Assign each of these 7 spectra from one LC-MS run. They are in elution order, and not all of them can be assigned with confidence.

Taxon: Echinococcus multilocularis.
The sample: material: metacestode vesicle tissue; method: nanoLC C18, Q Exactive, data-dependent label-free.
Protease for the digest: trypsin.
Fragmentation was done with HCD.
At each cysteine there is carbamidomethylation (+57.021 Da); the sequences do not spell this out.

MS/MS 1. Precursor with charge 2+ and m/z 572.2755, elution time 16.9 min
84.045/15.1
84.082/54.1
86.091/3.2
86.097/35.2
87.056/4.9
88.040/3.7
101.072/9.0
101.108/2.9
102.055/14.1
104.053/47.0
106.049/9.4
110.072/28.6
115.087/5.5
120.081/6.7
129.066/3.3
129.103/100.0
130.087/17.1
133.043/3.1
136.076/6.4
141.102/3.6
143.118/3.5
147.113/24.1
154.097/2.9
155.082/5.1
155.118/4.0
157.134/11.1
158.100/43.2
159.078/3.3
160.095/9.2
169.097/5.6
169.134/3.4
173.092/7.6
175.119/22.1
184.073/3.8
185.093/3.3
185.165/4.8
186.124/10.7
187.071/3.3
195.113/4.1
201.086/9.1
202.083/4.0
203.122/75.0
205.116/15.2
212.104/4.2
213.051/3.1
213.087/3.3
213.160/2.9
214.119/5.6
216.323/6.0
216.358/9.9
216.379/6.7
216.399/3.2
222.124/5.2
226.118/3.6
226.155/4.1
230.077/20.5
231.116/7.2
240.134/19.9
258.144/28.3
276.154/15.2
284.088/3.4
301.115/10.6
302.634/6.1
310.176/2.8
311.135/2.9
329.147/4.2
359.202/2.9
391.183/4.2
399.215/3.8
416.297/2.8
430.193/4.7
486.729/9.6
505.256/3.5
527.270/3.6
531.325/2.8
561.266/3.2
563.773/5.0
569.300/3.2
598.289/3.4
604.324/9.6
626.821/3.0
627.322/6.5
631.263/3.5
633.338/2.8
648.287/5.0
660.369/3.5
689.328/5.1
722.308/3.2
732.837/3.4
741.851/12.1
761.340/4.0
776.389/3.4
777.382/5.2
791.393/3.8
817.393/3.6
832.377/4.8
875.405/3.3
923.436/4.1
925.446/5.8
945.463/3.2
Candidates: no peptide assigned

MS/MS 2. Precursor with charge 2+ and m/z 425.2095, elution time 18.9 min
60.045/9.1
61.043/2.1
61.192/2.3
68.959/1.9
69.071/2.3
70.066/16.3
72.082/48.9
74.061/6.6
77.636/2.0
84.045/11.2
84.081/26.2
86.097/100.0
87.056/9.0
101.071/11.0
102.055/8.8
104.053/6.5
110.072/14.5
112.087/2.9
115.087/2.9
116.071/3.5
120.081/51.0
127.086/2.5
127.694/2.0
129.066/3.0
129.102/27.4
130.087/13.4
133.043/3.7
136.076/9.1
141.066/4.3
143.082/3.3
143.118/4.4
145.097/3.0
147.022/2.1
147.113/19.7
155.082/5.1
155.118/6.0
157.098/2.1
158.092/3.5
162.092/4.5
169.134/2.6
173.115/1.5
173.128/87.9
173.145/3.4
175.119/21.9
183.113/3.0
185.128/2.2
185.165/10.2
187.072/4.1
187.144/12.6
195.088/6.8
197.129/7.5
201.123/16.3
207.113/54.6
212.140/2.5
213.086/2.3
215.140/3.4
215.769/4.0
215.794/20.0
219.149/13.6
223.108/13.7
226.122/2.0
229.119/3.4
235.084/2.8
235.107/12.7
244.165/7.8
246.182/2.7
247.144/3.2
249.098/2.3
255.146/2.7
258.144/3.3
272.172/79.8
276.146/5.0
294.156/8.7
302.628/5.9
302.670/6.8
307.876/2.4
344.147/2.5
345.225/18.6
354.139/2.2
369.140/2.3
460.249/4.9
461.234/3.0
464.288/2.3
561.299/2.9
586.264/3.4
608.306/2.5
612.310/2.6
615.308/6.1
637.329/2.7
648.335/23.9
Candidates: unknown

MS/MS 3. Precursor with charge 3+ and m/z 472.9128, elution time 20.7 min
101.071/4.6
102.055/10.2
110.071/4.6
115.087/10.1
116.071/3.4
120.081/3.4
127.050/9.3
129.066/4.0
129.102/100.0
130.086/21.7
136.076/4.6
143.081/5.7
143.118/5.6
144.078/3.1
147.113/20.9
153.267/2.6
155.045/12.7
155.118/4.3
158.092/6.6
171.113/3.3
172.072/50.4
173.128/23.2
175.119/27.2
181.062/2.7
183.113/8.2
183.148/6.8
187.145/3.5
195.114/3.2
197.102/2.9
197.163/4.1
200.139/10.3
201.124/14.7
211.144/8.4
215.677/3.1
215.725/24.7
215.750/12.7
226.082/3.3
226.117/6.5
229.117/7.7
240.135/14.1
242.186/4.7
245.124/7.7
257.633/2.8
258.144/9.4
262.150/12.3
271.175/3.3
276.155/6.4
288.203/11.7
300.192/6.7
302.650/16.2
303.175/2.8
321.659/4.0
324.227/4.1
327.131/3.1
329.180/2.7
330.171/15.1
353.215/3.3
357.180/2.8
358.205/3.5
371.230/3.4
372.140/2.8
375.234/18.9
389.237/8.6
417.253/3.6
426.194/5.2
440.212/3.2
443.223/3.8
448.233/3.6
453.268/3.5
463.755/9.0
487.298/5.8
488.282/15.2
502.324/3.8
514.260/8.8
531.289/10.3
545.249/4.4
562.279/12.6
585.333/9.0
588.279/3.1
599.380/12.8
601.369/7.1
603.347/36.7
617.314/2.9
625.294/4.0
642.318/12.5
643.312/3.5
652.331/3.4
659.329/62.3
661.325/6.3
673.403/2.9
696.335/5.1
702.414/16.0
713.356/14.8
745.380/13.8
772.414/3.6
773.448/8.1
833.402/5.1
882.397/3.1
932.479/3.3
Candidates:
1. KLMPPKCNCLR (prob. 60%)
Annotation: y1-NH3 (158.09), y1 (175.12), b2 (242.19), y2-NH3 (271.18), y2 (288.20), y3 (448.23), y4-NH3 (545.25), y4 (562.28), y9++ (588.28)

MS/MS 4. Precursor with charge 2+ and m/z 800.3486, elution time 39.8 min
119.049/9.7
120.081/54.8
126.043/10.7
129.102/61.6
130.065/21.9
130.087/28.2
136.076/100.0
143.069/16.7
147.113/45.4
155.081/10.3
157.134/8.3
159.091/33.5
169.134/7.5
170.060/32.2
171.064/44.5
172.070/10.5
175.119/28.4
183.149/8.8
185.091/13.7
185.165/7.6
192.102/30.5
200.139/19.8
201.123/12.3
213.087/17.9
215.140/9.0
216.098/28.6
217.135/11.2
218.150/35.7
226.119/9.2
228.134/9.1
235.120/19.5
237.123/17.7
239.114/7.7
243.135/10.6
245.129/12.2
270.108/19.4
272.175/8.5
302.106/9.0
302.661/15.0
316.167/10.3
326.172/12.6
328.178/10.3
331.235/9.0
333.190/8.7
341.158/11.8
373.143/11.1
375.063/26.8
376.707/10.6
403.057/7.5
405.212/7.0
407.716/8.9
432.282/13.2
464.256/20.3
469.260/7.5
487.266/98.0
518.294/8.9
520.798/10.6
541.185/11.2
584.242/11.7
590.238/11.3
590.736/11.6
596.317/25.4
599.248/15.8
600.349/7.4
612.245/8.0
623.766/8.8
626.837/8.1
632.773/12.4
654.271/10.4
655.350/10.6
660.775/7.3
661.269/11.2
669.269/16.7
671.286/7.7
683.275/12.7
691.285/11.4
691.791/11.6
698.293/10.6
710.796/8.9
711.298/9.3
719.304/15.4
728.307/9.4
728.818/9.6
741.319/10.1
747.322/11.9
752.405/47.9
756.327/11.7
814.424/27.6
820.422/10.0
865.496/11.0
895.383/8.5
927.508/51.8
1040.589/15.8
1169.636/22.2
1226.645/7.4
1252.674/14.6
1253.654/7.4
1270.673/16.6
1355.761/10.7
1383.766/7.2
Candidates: unidentified

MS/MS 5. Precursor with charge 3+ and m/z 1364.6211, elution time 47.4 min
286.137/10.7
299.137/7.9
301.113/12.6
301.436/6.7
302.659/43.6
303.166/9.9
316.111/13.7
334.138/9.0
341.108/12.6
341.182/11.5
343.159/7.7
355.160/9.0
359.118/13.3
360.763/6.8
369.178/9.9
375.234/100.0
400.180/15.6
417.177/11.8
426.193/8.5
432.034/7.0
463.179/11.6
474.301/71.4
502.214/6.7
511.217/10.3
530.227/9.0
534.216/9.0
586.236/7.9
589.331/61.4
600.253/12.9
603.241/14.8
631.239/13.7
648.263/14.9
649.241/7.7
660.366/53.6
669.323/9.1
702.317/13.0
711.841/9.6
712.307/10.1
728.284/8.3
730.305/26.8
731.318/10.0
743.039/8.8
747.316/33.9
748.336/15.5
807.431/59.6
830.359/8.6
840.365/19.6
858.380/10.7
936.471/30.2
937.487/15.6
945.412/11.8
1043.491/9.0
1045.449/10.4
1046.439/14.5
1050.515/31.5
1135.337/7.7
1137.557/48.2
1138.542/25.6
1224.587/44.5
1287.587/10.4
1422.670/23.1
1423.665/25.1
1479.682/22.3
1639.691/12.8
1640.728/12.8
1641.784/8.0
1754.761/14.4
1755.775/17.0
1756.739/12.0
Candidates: unknown

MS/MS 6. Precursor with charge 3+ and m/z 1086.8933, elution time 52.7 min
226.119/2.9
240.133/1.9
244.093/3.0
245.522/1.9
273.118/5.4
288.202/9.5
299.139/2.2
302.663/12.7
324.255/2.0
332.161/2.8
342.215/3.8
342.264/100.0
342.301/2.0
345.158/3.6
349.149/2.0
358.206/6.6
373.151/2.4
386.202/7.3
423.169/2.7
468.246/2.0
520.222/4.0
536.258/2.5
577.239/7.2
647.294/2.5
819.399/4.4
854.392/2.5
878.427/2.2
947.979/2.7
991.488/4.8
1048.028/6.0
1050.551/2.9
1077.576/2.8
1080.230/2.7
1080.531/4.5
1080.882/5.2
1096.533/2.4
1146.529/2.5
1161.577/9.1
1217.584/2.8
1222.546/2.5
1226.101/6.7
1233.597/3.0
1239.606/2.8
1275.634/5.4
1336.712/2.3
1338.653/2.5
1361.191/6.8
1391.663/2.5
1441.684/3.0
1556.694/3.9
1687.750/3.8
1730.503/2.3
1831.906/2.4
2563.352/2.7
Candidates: unassigned

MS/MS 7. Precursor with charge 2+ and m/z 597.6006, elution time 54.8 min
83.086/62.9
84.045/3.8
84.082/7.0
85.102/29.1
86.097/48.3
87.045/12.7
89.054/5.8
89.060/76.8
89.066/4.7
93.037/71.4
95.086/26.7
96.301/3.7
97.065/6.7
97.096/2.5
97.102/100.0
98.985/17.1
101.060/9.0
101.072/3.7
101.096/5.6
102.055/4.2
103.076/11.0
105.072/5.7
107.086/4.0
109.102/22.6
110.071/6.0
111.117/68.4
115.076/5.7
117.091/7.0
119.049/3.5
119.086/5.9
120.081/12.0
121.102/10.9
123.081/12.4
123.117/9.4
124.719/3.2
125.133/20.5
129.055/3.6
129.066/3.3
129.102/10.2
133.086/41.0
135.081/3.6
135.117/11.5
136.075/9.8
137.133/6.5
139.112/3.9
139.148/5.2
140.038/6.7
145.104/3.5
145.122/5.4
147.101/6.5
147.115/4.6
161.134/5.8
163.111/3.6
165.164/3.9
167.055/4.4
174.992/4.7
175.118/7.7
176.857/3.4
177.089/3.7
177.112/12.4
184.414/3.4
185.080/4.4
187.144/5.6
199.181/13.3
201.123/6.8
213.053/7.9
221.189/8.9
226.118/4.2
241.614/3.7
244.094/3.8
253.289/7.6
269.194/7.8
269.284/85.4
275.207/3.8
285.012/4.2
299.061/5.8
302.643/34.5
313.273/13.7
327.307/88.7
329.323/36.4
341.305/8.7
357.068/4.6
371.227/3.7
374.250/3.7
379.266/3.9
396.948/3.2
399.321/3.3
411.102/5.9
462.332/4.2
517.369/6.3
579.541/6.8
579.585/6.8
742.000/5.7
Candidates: no confident match